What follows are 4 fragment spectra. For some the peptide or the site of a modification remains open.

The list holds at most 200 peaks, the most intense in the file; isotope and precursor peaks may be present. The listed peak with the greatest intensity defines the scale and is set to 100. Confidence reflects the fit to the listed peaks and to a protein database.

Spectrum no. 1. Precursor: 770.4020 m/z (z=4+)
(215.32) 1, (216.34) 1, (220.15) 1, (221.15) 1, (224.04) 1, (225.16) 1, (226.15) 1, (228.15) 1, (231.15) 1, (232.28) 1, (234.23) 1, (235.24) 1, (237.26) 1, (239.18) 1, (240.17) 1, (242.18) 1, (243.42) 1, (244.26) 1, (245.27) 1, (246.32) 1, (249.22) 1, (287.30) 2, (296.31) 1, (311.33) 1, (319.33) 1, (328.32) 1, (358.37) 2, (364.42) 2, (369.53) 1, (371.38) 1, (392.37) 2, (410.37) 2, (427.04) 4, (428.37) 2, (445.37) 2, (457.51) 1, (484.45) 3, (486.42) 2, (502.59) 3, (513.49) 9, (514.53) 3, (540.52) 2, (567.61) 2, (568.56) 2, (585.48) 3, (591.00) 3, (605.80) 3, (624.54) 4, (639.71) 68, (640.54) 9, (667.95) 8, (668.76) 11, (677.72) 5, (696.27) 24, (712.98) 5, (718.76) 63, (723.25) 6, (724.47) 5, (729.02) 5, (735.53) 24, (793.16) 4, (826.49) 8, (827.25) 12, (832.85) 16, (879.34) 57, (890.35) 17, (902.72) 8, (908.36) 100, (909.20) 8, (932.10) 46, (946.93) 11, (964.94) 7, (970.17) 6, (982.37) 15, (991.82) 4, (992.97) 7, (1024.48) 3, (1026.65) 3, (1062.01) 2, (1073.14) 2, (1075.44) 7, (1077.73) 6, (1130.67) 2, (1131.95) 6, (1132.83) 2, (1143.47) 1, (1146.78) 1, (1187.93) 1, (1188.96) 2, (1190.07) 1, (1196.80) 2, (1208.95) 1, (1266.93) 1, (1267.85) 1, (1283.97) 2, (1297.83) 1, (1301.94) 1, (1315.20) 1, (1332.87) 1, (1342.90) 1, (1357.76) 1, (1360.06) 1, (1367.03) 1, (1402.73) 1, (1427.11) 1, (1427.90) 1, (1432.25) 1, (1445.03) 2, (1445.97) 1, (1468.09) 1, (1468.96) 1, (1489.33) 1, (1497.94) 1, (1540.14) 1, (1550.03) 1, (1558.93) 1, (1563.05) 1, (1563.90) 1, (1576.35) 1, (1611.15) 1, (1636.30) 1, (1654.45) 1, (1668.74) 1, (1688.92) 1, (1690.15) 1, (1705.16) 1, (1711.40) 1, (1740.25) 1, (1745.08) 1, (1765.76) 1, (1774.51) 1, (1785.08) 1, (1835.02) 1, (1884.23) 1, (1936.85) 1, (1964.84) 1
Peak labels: y4 (513.49), y7 +PTD (826.49), y10^2 +PTR (591.00), y11^2 +P (639.71), y12^2 +L (696.27), y14^2 +C[+57.0215]I (832.85), y15^2 +D (890.35), y16^2 +L (946.93), y18^2 +E[+57.0215]A (1075.44), y19^2 +L (1131.95), b3 +DGN (287.30), b4 +A (358.37), b5 +S (445.37), b5-H2O (427.04), y17^2 or y8 (982.37), y4 iso1 (514.53)
Candidate: DGNASGTTLLE[+57.0215]ALDC[+57.0215]ILPPTRPTDKPLR, 0.55; or DGNASGTTLLEALD[+57.0215]C[+57.0215]ILPPTRPTDKPLR, 0.15

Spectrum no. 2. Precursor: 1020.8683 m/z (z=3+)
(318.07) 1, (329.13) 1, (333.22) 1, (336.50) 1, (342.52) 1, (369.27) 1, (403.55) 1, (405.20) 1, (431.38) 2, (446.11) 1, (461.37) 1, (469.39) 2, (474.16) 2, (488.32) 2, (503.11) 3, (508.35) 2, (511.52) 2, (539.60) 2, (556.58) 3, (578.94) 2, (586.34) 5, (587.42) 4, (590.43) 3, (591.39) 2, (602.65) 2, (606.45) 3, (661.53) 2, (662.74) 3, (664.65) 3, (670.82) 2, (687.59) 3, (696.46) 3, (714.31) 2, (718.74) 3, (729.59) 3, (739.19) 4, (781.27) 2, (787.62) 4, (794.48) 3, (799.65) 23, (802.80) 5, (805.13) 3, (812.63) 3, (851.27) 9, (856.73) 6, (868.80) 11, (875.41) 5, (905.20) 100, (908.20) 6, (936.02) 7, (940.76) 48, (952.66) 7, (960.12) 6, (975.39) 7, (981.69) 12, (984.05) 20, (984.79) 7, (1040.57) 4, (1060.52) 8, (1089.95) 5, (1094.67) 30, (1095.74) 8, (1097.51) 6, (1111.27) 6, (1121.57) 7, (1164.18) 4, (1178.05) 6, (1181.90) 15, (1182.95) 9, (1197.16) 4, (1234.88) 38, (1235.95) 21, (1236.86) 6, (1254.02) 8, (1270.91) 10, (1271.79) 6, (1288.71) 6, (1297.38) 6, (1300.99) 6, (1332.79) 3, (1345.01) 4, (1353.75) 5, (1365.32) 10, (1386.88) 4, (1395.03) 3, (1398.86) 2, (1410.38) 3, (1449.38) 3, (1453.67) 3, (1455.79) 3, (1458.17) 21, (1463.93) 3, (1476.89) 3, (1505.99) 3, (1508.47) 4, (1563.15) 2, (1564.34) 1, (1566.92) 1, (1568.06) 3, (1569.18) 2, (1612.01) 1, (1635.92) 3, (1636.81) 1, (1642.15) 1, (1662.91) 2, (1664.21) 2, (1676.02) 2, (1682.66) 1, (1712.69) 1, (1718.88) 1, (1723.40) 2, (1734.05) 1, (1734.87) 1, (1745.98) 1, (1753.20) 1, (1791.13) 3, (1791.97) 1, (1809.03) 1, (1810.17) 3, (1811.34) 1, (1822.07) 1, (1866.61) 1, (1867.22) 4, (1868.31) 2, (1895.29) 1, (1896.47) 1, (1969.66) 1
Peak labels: y4 (590.43), y5 +A (661.53), y7 +DV (875.41), y9 +AN (1060.52), y11 +PL (1270.91), y14^2 +PDD (799.65), y15^2 +N (856.73), y16^2 +P (905.20), y17^2 +A (940.76), y18^2 +S (984.05), y19^2 +L (1040.57), b5 (556.58), b8 +IQA (868.80), b9 +L (981.69), b10 +L (1094.67), b11 +S (1181.90), b14 +APN (1463.93), b15^2 +P (781.27), b17 +DD (1791.13), b25^2 (1300.99), b27^2 +QW (1458.17), b12-H2O (1234.88), b10 iso1 (1095.74), b11 iso1 (1182.95), b12-H2O iso1 (1235.95), y11 iso1 (1271.79), b17 iso1 (1791.97)
Candidate: [+42.0106]-TVLLSIQALLSAPNPDDPLANDVAEQWK, 0.85

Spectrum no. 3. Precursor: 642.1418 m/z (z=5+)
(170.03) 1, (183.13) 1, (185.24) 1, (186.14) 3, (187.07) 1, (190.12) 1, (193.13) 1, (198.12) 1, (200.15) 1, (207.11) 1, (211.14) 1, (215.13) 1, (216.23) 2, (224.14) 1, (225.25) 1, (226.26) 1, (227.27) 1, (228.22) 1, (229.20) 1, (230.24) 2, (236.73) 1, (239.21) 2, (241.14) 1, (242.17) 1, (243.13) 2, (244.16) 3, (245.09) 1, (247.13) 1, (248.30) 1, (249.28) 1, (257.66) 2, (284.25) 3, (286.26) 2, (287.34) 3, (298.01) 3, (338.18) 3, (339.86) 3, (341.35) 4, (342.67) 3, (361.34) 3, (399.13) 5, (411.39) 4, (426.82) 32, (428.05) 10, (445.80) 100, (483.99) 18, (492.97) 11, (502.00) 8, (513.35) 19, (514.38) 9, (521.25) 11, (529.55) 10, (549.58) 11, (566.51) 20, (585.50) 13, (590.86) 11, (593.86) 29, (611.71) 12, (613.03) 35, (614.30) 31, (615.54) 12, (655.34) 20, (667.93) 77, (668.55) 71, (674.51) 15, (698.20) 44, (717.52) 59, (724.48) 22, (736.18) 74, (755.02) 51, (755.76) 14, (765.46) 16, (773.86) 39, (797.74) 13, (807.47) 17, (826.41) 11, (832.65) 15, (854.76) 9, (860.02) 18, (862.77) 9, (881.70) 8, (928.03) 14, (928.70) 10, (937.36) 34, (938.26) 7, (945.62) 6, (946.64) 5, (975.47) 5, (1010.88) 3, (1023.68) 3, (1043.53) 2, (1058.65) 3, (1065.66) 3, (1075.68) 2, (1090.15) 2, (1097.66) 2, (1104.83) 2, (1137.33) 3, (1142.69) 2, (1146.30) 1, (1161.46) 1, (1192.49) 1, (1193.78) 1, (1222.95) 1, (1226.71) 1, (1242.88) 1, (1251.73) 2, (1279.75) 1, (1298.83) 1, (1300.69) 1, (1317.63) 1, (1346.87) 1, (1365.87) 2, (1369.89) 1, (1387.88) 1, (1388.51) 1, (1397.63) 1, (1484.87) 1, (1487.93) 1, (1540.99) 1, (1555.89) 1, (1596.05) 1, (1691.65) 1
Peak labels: nothing assigned
Candidate: no reliable match

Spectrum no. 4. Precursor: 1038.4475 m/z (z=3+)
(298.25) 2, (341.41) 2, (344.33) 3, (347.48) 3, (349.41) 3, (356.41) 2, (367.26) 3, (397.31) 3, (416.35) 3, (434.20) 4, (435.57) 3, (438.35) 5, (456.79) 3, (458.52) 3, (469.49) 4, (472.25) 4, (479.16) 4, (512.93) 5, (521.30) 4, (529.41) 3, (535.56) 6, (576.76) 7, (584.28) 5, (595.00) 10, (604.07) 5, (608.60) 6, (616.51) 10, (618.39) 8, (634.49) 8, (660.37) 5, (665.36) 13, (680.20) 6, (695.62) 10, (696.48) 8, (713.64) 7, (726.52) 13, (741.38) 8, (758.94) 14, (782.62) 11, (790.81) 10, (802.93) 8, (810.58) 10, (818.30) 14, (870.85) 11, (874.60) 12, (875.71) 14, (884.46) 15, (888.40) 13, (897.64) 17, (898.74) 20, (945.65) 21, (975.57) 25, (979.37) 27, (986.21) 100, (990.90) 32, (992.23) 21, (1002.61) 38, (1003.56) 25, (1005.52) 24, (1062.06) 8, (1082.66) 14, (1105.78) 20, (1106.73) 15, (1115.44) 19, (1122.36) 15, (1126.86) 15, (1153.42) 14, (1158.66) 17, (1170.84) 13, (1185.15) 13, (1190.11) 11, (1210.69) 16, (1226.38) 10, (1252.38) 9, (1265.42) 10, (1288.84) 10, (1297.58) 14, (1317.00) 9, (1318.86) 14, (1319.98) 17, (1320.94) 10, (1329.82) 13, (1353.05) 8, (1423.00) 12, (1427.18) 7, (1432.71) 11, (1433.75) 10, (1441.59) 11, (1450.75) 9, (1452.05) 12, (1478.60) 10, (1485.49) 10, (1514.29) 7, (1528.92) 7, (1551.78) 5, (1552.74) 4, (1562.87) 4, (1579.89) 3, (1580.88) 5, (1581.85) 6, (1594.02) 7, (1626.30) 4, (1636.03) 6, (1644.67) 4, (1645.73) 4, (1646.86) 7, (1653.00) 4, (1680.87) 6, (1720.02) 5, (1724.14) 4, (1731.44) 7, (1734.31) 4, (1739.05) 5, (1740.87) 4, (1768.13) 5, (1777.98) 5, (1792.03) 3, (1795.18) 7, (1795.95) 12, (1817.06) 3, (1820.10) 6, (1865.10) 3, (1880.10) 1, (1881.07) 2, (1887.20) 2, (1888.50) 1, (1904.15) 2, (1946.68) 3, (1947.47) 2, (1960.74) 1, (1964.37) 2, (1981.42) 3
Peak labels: y3 +LSK (347.48), y6 +SSS (608.60), y7 +S (695.62), y8 +S[+27.9949] (810.58), y9 +S (897.64), y12 +SSS (1158.66), y13 +C[+57.0215] (1318.86), y14 +C[+57.0215] (1478.60), y15 +T (1579.89), y15^2 (790.81), y16 +T (1680.87), b6 (584.28), b11 (1105.78), b12^2 +T (604.07), b13 +I (1319.98), b16 +NTT (1636.03), b17 +C[+57.0215] (1795.95), b17^2 (898.74), y4-H2O (416.35), y18-H2O^2 (945.65), y28-H2O^2 (1423.00), b10-NH3 (975.57), b11 iso1 (1106.73), b13 iso1 (1320.94)
Candidate: NHSSASFSSSITINTTC[+57.0215]C[+57.0215]SSSSS[+27.9949]SSSSLSK, 0.25; or NHSSASFSSSITINTTC[+57.0215]C[+57.0215]SSSS[+27.9949]SSSSSLSK, 0.20; or NHSSASFSSSITINTTC[+57.0215]C[+57.0215]SSSSSS[+27.9949]SSSLSK, 0.05; or NHSSASFSSSITINTTC[+57.0215]C[+57.0215]SSS[+27.9949]SSSSSSLSK, 0.05

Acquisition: Sample organism: Homo sapiens. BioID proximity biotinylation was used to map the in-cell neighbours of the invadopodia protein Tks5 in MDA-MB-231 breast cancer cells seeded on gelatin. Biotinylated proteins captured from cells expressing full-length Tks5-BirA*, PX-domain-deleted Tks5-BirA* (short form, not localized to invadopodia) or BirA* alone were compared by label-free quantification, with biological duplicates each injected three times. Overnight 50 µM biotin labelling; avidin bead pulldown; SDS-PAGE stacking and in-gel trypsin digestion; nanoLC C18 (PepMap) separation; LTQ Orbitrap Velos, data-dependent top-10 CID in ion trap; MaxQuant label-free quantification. Protease used: trypsin. Data acquired on LTQ Orbitrap Velos. Fragment tolerance: 0.5 m/z.